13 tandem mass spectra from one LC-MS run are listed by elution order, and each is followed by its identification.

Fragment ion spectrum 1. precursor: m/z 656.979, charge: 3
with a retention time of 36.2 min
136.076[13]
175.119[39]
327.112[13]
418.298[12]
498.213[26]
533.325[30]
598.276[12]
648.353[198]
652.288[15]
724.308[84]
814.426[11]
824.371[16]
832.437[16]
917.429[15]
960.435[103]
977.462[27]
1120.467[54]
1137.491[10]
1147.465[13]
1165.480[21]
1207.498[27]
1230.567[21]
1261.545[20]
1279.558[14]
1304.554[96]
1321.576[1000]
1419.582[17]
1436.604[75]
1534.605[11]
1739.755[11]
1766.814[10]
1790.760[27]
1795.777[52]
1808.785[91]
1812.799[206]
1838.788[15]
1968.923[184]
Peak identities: y1 +R 175.119, y3 +C(+57.02)Y 498.213, y5 +PE 724.308, y7 +PR 977.462, y8 +C(+57.02) 1137.491, y10 +PS 1321.576, y11 +D 1436.604, b1 +(+304.21)-L 418.298, b2 +D 533.325, b3 +D 648.353, b5 +PS 832.437, y7-NH3 960.435, y8-NH3 1120.467, y9-NH3 1207.498, y10-NH3 1304.554, y10-H2O 2+ 652.288, y11-NH3 1419.582, y12-NH3 1534.605, b5-H2O 814.426, p 1968.923, internal-PSC(+57.02)PR 598.276, imm(Y) 136.076
First choice: (+304.21)-LDDPSC(+57.02)PRPEC(+57.02)YR, 0.99
PTMs: a TMTpro tag on the N-terminus, carbamidomethylation on C6 and carbamidomethylation on C11 | Elemental formula: C76[13C]7H130N22[15N]2O27S2 | Monoisotopic mass: 1967.9154 Da | Bond coverage: 8 of 12 | Source protein: Eukaryotic translation initiation factor 2 subunit 3, X-linked (Eif2s3, P81795) | Species: Rattus norvegicus

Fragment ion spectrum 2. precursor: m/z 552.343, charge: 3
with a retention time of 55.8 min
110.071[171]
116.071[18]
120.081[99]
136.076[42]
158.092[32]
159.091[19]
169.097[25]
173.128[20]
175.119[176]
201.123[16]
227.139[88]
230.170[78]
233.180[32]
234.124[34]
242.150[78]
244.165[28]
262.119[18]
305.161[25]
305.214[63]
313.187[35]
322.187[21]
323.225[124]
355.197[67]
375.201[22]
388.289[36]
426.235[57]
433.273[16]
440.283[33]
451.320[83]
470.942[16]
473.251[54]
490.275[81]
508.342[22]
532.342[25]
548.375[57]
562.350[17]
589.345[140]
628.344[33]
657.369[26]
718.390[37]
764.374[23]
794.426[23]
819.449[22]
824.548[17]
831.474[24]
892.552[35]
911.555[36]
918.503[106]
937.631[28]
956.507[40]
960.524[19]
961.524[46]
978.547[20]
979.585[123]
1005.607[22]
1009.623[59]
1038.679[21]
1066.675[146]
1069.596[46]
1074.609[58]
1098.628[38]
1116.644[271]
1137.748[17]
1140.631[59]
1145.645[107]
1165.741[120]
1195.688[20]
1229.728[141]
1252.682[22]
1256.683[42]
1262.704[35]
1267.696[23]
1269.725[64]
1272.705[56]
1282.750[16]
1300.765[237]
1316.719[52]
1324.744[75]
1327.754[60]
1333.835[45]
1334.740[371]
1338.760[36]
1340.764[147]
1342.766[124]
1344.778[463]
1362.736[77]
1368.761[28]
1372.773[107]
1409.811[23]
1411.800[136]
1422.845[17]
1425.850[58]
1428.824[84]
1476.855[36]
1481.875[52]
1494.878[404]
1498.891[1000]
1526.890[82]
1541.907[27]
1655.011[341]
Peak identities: y1 +R 175.119, y2 +F 322.187, y4 +PA 490.275, y5 +V 589.345, y6 +E 718.390, y7 +L 831.474, y8 +S 918.503, b2 +(+304.21)-K(+304.21)S 824.548, b3 +L 937.631, b4 +E 1066.675, b5 +V 1165.741, b7 +PA 1333.835, y1-NH3 158.092, y2-NH3 305.161, y4-NH3 473.251, a4 1038.679, a5 1137.748, p 1655.011, imm(F) 120.081, cleaved tag 305.214
First choice: (+304.21)-K(+304.21)SLEVPAFR, 0.90
PTMs: a TMTpro tag on the N-terminus and a TMTpro tag on K1 | Elemental formula: C64[13C]14H129N15[15N]4O19 | Monoisotopic mass: 1654.0063 Da | Bond coverage: 7 of 8 | Source protein: Diacylglycerol kinase theta (Dgkq, D3ZEY4) | Species: Rattus norvegicus

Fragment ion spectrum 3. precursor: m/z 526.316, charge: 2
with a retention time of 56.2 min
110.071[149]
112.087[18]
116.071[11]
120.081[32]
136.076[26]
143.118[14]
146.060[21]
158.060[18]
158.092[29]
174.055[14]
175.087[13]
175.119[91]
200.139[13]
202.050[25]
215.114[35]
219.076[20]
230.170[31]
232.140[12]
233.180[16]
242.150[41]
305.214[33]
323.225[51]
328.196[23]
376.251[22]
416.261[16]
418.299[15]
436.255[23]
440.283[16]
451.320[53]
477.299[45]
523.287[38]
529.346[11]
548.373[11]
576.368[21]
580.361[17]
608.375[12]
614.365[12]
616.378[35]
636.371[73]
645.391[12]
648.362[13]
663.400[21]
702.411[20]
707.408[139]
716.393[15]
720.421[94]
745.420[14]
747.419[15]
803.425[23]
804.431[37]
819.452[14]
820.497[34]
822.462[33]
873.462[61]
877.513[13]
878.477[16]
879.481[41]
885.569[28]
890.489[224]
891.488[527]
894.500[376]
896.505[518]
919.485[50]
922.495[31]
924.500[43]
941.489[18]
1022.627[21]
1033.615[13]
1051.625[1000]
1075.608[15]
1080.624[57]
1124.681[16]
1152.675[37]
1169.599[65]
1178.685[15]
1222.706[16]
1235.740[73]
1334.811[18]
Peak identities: y1 +R 175.119, y2 +G 232.140, y4 +AL 416.261, y5 +L 529.346, y6 +S 616.378, b1 +(+304.21)-M 436.255, b2 +S 523.287, b3 +L 636.371, b4 +A 707.408, b5 +L 820.497, b6 +G 877.513, y1-NH3 158.092, y2-NH3 215.114, y3-NH3 328.196, a3 608.375, p 1051.625, imm(R-NH3) 112.087, cleaved tag 305.214
First choice: (+304.21)-MSLALGR, 0.90
PTMs: a TMTpro tag on the N-terminus | Elemental formula: C39[13C]7H83N11[15N]2O12S | Monoisotopic mass: 1050.6180 Da | Bond coverage: 6 of 6 | Source protein: RIMS-binding protein 2 (Rimbp2, Q9JIR1) | Species: Rattus norvegicus

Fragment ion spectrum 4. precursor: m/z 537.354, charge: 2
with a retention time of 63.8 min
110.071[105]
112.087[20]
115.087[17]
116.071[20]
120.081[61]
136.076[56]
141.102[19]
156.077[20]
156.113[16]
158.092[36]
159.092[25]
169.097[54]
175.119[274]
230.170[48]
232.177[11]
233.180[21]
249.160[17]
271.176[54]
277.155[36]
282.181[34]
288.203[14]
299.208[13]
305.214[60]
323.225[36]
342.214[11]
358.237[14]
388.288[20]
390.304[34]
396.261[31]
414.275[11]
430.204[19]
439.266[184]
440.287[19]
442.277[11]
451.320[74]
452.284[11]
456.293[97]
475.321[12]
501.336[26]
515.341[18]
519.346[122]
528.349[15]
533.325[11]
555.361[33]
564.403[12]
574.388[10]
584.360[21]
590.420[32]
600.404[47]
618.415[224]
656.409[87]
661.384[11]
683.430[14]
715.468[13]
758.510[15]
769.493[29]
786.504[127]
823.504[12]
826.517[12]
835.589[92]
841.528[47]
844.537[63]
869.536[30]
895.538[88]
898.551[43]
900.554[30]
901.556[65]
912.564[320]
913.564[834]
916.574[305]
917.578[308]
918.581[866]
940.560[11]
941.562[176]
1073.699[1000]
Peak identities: y1 +R 175.119, y2 +L 288.203, y4 +PA 456.293, y5 +V 555.361, y6 +T 656.409, b2 +(+304.21)-LT 519.346, b3 +V 618.415, b4 +P 715.468, b5 +A 786.504, y1-NH3 158.092, y2-NH3 271.176, y3-NH3 342.214, y4-NH3 439.266, b2-H2O 501.336, b3-H2O 600.404, a1 390.304, a3 590.420, a5 758.510, p-H2O 2+ 528.349, p 1073.699, internal-PAL 282.181, imm(R-NH3) 112.087, cleaved tag 305.214
First choice: (+304.21)-LTVPALR, 0.99
PTMs: a TMTpro tag on the N-terminus | Elemental formula: C43[13C]7H89N11[15N]2O12 | Monoisotopic mass: 1072.6929 Da | Bond coverage: 6 of 6

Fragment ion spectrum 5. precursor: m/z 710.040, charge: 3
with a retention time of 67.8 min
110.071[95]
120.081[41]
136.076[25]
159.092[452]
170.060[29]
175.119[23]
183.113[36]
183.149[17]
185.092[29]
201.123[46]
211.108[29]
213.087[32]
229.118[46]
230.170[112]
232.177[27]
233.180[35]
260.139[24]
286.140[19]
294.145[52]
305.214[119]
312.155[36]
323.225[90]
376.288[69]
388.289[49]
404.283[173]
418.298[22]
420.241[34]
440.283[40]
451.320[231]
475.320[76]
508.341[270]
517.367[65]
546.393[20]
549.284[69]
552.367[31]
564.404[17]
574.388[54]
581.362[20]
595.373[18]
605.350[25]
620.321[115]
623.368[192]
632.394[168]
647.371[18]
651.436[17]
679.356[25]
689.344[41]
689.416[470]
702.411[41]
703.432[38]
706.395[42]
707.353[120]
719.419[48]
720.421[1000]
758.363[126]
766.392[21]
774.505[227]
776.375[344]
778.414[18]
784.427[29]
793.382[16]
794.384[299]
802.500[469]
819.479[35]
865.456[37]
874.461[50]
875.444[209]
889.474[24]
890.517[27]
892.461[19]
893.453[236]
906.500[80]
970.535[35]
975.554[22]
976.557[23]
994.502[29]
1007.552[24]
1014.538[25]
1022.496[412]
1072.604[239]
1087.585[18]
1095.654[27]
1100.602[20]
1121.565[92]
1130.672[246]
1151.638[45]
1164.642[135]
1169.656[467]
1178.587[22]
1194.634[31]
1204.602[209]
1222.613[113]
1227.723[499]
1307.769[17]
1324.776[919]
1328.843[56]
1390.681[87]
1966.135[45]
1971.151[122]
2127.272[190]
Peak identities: y1 +K(+304.21) 451.320, y2 +G 508.341, y3 +D 623.368, y4 +P 720.421, y5 +W 906.500, y6 +T 1007.552, b1 +(+304.21)-D 420.241, b2 +E 549.284, b3 +A 620.321, b4 +S 707.353, b5 +S 794.384, b6 +V 893.453, b7 +E 1022.496, b8 +V 1121.565, b9 +T 1222.613, y4-H2O 702.411, y5-NH3 889.474, b4-H2O 689.344, b5-H2O 776.375, b6-H2O 875.444, b9-H2O 1204.602, b10-H2O 1390.681, a4 679.356, a5 766.392, a6 865.456, a7 994.502, internal-VT-H2O 183.113, internal-PD-CO 185.092, internal-VT 201.123, internal-VE-H2O 211.108, internal-PD 213.087, internal-VE 229.118, imm(W) 159.092, cleaved tag 305.214
First choice: (+304.21)-DEASSVEVTWPDGK(+304.21), 0.99
PTMs: a TMTpro tag on the N-terminus and a TMTpro tag on K14 | Elemental formula: C81[13C]14H148N18[15N]4O32 | Monoisotopic mass: 2127.0981 Da | Bond coverage: 13 of 13

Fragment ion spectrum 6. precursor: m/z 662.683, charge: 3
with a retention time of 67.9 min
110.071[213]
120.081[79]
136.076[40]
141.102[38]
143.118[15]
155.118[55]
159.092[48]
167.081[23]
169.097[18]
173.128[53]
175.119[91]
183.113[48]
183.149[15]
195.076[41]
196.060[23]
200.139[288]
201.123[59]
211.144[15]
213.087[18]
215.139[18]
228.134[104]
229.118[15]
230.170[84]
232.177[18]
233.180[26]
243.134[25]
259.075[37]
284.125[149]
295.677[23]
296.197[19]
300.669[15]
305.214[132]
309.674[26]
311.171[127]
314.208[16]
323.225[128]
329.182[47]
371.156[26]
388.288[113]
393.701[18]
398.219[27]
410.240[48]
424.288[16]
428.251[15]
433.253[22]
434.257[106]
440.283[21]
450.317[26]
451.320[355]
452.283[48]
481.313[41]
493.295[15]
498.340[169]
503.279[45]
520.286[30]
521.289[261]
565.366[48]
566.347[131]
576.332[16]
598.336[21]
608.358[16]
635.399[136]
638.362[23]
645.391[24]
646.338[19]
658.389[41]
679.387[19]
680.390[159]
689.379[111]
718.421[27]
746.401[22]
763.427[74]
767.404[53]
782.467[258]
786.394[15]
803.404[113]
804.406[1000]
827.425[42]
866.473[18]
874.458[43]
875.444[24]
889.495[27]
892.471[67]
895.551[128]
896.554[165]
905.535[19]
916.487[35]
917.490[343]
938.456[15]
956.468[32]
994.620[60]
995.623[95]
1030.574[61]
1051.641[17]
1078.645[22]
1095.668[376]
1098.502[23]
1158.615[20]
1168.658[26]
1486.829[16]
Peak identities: y1 +K(+304.21) 451.320, y2 +D 566.347, y3 +N 680.390, y4 +M(+15.99) 827.425, y5 +E 956.468, b1 +(+304.21)-E 434.257, b2 +S 521.289, b4 +PA 689.379, b5 +D 804.406, b6 +L 917.490, b7 +L 1030.574, y4-CH4SO 763.427, y5-CH4SO 892.471, y5-H2O 938.456, b2-H2O 503.279, b5-H2O 786.394, a2 493.295, a6 889.495, internal-PAD 284.125, internal-SPAD 371.156, cleaved tag 305.214
First choice: (+304.21)-ESPADLLEM(+15.99)NDK(+304.21), 0.99
PTMs: a TMTpro tag on the N-terminus, oxidation on M9 and a TMTpro tag on K12 | Elemental formula: C72[13C]14H142N16[15N]4O30S | Monoisotopic mass: 1985.0273 Da | Bond coverage: 10 of 11 | Source protein: Reticulon-3 (Rtn3, Q6RJR6) | Species: Rattus norvegicus

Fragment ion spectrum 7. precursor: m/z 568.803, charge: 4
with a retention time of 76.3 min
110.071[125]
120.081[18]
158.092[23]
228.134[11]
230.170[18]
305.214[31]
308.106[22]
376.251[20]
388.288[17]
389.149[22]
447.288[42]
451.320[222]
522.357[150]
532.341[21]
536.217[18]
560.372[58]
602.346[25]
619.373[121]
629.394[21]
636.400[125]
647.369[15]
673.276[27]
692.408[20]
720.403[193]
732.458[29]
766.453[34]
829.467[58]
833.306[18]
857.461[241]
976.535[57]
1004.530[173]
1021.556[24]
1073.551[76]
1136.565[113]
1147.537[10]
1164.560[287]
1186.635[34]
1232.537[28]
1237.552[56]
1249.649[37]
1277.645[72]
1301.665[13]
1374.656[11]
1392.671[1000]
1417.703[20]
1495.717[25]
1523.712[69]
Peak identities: y1 +K(+304.21) 451.320, y2 +A 522.357, y3 +N 636.400, b1 +(+304.21)-A 376.251, b2 +A 447.288, b3 +L 560.372, b4 +C(+57.02) 720.403, b5 +H 857.461, b6 +F 1004.530, b7 +C(+57.02) 1164.560, b8 +I 1277.645, b9 +D 1392.671, b10 +M 1523.712, y3-NH3 619.373, y4-NH3 732.458, b9-H2O 1374.656, a4 692.408, a5 829.467, a6 976.535, a7 1136.565, a8 1249.649, a10 1495.717, internal-LN 228.134, internal-FC(+57.02) 308.106, internal-C(+57.02)ID 389.149, internal-FC(+57.02)ID 536.217, imm(H) 110.071, imm(F) 120.081, cleaved tag 305.214
First choice: (+304.21)-AALC(+57.02)HFC(+57.02)IDMLNAK(+304.21), 0.99
PTMs: a TMTpro tag on the N-terminus, carbamidomethylation on C4, carbamidomethylation on C7 and a TMTpro tag on K14 | Elemental formula: C87[13C]14H164N22[15N]4O26S3 | Monoisotopic mass: 2271.1823 Da | Bond coverage: 13 of 13 | Source protein: Alpha-soluble NSF attachment protein (Napa, P54921) | Species: Rattus norvegicus

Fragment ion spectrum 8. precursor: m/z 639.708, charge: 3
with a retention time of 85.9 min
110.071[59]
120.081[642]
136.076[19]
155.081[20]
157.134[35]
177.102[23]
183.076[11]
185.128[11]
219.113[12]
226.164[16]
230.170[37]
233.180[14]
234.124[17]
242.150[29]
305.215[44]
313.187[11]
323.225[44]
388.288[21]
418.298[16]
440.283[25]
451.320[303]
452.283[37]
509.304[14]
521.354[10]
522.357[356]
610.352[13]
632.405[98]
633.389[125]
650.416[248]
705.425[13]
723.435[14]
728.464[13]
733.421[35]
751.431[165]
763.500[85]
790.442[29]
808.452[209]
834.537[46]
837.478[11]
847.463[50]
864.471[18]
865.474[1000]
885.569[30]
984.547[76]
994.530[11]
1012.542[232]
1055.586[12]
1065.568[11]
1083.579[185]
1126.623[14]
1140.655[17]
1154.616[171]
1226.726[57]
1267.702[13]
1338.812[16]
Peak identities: y1 +K(+304.21) 451.320, y1 2+ 226.164, y2 +A 522.357, y3 +Q 650.416, y4 +I 763.500, y5 +A 834.537, y12 2+ 733.421, b1 +(+304.21)-F 452.283, b2 +G 509.304, b4 +EL 751.431, b5 +G 808.452, b6 +G 865.474, b7 +F 1012.542, b8 +A 1083.579, b9 +A 1154.616, b10 +I 1267.702, y3-H2O 632.405, y3-NH3 633.389, b5-H2O 790.442, b6-H2O 847.463, b7-H2O 994.530, b8-H2O 1065.568, a3 610.352, a4 723.435, a6 837.478, a7 984.547, a8 1055.586, a9 1126.623, internal-AI-CO 157.134, internal-AI 185.128, internal-FA 219.113, internal-IQ 242.150, internal-AIQ 313.187, imm(F) 120.081, cleaved tag 305.215
First choice: (+304.21)-FGELGGFAAIQAK(+304.21), 0.99
PTMs: a TMTpro tag on the N-terminus and a TMTpro tag on K13 | Elemental formula: C77[13C]14H143N17[15N]4O23 | Monoisotopic mass: 1916.1017 Da | Bond coverage: 11 of 12

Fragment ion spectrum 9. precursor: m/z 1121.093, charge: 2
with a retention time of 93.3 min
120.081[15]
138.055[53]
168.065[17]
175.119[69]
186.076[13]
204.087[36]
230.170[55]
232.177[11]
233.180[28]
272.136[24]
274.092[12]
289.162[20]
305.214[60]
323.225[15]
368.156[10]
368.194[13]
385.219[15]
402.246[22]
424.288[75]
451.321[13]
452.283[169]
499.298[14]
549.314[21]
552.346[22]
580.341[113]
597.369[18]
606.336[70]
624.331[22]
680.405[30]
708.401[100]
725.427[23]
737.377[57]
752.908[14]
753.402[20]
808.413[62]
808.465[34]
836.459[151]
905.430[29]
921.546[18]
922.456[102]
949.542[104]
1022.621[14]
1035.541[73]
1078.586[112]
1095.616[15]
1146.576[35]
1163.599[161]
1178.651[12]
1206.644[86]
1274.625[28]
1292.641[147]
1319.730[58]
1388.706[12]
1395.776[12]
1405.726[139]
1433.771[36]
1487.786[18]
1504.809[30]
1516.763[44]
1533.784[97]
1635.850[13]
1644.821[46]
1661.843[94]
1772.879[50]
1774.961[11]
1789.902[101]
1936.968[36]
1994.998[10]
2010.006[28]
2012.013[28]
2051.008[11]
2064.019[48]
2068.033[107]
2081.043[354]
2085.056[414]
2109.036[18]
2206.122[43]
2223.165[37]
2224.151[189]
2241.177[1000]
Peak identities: y1 +R 175.119, y2 +N 289.162, y3 +L 402.246, y4 +F 549.314, y5 +G 606.336, y6 +M 737.377, y7 +A 808.413, y8 +N 922.456, y9 +L 1035.541, y10 +Q 1163.599, y11 +E 1292.641, y12 +L 1405.726, y13 +Q 1533.784, y14 +Q 1661.843, y15 +Q 1789.902, b1 +(+304.21)-F 452.283, b2 +Q 580.341, b3 +Q 708.401, b4 +Q 836.459, b5 +L 949.542, b6 +E 1078.586, b7 +Q 1206.644, b8 +L 1319.730, b9 +N 1433.771, b10 +A 1504.809, b11 +M 1635.850, y2-NH3 272.136, y3-NH3 385.219, y8-NH3 905.430, y10-NH3 1146.576, y11-H2O 1274.625, y12-NH3 1388.706, y13-NH3 1516.763, y14-NH3 1644.821, y15-NH3 1772.879, b10-NH3 1487.786, a1 424.288, a2 552.346, a3 680.405, a4 808.465, a5 921.546, a7 1178.651, p 2241.177, imm(F) 120.081, cleaved tag 305.214
First choice: (+304.21)-FQQQLEQLNAMGFLNR, 0.99
PTMs: a TMTpro tag on the N-terminus | Elemental formula: C93[13C]7H158N26[15N]2O28S | Monoisotopic mass: 2240.1697 Da | Bond coverage: 15 of 15 | Source protein: Ubiquilin 2 (Ubqln2, D4AA63) | Species: Rattus norvegicus

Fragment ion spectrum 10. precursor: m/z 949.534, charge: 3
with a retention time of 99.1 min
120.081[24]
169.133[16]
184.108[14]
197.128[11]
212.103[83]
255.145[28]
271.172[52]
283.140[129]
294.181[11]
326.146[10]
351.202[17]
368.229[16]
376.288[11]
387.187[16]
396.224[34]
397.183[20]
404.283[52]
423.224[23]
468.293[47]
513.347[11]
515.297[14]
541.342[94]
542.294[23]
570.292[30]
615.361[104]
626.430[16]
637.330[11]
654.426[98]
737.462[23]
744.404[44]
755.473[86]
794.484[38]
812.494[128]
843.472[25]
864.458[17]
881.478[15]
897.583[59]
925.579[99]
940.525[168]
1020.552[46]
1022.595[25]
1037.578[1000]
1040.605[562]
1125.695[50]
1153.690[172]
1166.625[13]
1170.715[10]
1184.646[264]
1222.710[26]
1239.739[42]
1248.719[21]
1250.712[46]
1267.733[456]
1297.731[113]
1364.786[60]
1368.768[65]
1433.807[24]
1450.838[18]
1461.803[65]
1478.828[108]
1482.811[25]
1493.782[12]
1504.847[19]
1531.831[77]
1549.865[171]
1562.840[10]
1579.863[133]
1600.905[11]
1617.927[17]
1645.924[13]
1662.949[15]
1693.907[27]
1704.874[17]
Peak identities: y4 468.293, y5 +F 615.361, y6 +E 744.404, y7 +V 843.472, y8 +P 940.525, y9 +P 1037.578, y10 +F 1184.646, y11 +L 1297.731, y12 +A 1368.768, y13 +N 1482.811, y14 +P 1579.863, y15 +N 1693.907, b1 +(+304.21)-V 404.283, b2 +H 541.342, b2 2+ 271.172, b3 +L 654.426, b4 +T 755.473, b5 +G 812.494, b6 +I 925.579, b7 +D 1040.605, b8 +I 1153.690, b9 +N 1267.733, b10 +P 1364.786, b11 +N 1478.828, b12 +A 1549.865, b13 +L 1662.949, y2-NH3 255.145, y9-NH3 1020.552, y10-H2O 1166.625, y14-NH3 1562.840, b4-H2O 737.462, b5-H2O 794.484, b7-H2O 1022.595, b9-NH3 1250.712, b11-NH3 1461.803, b13-NH3 1645.924, a1 376.288, a2 513.347, a3 626.430, a6 897.583, a8 1125.695, a9 1239.739, a11 1450.838, internal-PV-CO 169.133, internal-NP-CO 184.108, internal-PV 197.128, internal-NP 212.103, internal-PNA 283.140, internal-PPV 294.181, internal-NPN 326.146, internal-TGID 387.187, internal-PNAL 396.224, internal-NPNA 397.183, internal-PPVE 423.224, internal-PPVEF 570.292, imm(F) 120.081
First choice: (+304.21)-VHLTGIDINPNALFPPVEFPVPR, 0.99
PTMs: a TMTpro tag on the N-terminus | Elemental formula: C128[13C]7H209N31[15N]2O34 | Monoisotopic mass: 2845.5815 Da | Bond coverage: 19 of 22 | Source protein: Fatty acid synthase (Fasn, P12785) | Species: Rattus norvegicus

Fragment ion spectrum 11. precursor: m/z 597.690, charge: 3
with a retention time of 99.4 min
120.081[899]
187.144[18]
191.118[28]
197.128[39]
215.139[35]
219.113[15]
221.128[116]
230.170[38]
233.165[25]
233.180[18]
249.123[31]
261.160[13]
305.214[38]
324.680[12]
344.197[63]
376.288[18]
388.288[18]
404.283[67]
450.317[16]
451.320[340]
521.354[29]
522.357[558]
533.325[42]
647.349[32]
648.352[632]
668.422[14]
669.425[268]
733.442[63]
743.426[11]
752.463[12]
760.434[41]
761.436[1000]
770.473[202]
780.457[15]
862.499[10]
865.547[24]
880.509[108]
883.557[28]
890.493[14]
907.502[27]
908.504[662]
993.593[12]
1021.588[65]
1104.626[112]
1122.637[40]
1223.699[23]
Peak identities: y1 +K(+304.21) 451.320, y2 +A 522.357, y3 +F 669.425, y4 +T 770.473, y5 +L 883.557, b1 +(+304.21)-V 404.283, b2 +E 533.325, b3 +D 648.352, b4 +L 761.436, b5 +F 908.504, b6 +L 1021.588, b7 +T 1122.637, y4-H2O 752.463, y5-H2O 865.547, b4-H2O 743.426, b5-H2O 890.493, b7-H2O 1104.626, a1 376.288, a4 733.442, a5 880.509, a6 993.593, internal-LT-CO 187.144, internal-FA-CO 191.118, internal-LT-H2O 197.128, internal-LT 215.139, internal-FA 219.113, internal-TF-CO 221.128, internal-LF-CO 233.165, internal-TF 249.123, internal-LF 261.160, imm(F) 120.081, cleaved tag 305.214
First choice: (+304.21)-VEDLFLTFAK(+304.21), 0.99
PTMs: a TMTpro tag on the N-terminus and a TMTpro tag on K10 | Elemental formula: C73[13C]14H137N13[15N]4O22 | Monoisotopic mass: 1790.0475 Da | Bond coverage: 9 of 9

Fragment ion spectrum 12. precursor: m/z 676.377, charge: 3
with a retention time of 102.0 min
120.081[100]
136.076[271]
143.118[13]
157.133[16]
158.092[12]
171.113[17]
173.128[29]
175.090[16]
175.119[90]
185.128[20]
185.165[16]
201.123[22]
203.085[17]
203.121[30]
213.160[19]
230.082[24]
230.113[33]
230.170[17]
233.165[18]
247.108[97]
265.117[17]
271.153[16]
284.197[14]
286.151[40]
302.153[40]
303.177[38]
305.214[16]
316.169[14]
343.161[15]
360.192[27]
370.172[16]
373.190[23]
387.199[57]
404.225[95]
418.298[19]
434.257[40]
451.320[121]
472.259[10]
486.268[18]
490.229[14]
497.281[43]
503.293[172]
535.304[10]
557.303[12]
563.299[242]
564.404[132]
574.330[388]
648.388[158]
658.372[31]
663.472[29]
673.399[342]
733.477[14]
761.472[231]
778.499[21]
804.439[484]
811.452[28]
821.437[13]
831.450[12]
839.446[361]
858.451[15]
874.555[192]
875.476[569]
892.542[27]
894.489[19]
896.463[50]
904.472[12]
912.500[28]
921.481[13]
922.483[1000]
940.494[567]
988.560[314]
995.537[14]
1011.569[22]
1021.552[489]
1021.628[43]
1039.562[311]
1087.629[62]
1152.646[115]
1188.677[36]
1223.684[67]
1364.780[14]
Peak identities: y1 +R 175.119, y2 +Q 303.177, y3 +T 404.225, y4 +V 503.293, y5 +A 574.330, y6 +V 673.399, y7 +M 804.439, y8 +A 875.476, y9 +L 988.560, y10 +V 1087.629, y11 +T 1188.677, b1 +(+304.21)-E 434.257, b2 +E 563.299, b4 +LY 839.446, b5 +T 940.494, b6 +V 1039.562, b7 +L 1152.646, b8 +A 1223.684, y1-NH3 158.092, y2-NH3 286.151, y3-NH3 387.199, y4-NH3 486.268, y5-NH3 557.303, y8-NH3 858.451, b3-H2O 658.372, b4-H2O 821.437, b5-H2O 922.483, b6-H2O 1021.552, a2 535.304, a3 648.388, a4 811.452, a5 912.500, a6 1011.569, internal-VA-CO 143.118, internal-LA-CO 157.133, internal-VA 171.113, internal-TV-CO 173.128, internal-AM-CO 175.090, internal-LA 185.128, internal-VL-CO 185.165, internal-TV 201.123, internal-AM 203.085, internal-VL 213.160, internal-TQ 230.113, internal-YT-H2O 247.108, internal-YT 265.117, internal-VLA 284.197, internal-AMV 302.153, internal-LAM 316.169, internal-AMVA 373.190, imm(Y) 136.076, cleaved tag 305.214
First choice: (+304.21)-EELYTVLAMVAVTQR, 0.99
PTMs: a TMTpro tag on the N-terminus | Elemental formula: C84[13C]7H152N20[15N]2O27S | Monoisotopic mass: 2026.1094 Da | Bond coverage: 13 of 14 | Source protein: Synergin gamma (Synrg, Q9JKC9) | Species: Rattus norvegicus

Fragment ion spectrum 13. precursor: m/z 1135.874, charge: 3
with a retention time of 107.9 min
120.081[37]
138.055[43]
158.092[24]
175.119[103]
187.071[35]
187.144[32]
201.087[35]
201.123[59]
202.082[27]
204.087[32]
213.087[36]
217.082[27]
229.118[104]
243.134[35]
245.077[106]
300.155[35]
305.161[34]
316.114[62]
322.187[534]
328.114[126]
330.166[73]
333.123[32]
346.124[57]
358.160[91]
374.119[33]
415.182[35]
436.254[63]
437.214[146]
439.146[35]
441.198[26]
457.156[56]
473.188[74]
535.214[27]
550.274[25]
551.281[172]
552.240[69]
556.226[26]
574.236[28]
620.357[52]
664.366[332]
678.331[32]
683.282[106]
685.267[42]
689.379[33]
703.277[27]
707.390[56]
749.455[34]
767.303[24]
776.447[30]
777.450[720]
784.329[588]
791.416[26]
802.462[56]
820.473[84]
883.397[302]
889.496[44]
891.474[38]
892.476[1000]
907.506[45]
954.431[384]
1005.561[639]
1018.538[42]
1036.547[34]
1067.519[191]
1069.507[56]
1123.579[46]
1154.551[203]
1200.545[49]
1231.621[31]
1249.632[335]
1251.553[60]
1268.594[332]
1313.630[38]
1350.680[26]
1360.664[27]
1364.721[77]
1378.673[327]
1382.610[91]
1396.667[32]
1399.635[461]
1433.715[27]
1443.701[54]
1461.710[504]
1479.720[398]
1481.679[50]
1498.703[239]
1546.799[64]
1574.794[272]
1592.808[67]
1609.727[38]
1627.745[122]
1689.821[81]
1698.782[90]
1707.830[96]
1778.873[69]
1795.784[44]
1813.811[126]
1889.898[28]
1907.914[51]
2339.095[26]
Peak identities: y1 +R 175.119, y2 +F 322.187, y3 +D 437.214, y4 +D 552.240, y5 +M 683.282, y6 +T 784.329, y7 +V 883.397, y8 +A 954.431, y9 +L 1067.519, y10 +S 1154.551, y11 +N 1268.594, y12 +M 1399.635, y13 +V 1498.703, y14 +E 1627.745, y15 +A 1698.782, y16 +D 1813.811, b1 +(+304.21)-M 436.254, b2 +D 551.281, b3 +L 664.366, b4 +I 777.450, b5 +D 892.476, b6 +L 1005.561, b8 +ED 1249.632, b9 +E 1378.673, b10 +T 1479.720, b11 +I 1592.808, b12 +D 1707.830, b13 +A 1778.873, b14 +E 1907.914, b18 2339.095, y1-NH3 158.092, y2-NH3 305.161, y4-NH3 535.214, y6-NH3 767.303, y12-NH3 1382.610, y13-NH3 1481.679, y14-H2O 1609.727, y16-H2O 1795.784, b8-H2O 1231.621, b9-H2O 1360.664, b10-H2O 1461.710, b11-H2O 1574.794, b12-H2O 1689.821, b14-H2O 1889.898, a4 749.455, a9 1350.680, internal-DA 187.071, internal-AE 201.087, internal-SL 201.123, internal-NS 202.082, internal-ED-CO 217.082, internal-DL 229.118, internal-LE 243.134, internal-ED 245.077, internal-IDA 300.155, internal-DAE 316.114, internal-DET-H2O 328.114, internal-TID 330.166, internal-MNS 333.123, internal-DET 346.124, internal-DLE 358.160, internal-EDE 374.119, internal-DAEV 415.182, internal-DLED 473.188, imm(F) 120.081
First choice: (+304.21)-MDLIDLEDETIDAEVMNSLAVTMDDFR, 0.99
PTMs: a TMTpro tag on the N-terminus | Elemental formula: C138[13C]7H234N32[15N]2O53S3 | Monoisotopic mass: 3404.5998 Da | Bond coverage: 25 of 26 | Source protein: Transitional endoplasmic reticulum ATPase (Vcp, P46462) | Species: Rattus norvegicus

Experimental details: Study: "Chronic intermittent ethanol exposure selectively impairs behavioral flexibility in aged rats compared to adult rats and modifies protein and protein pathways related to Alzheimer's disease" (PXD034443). Sample source (organism): Rattus norvegicus. The proteins underwent trypsin digestion. Acquisition instrument: Q Exactive HF.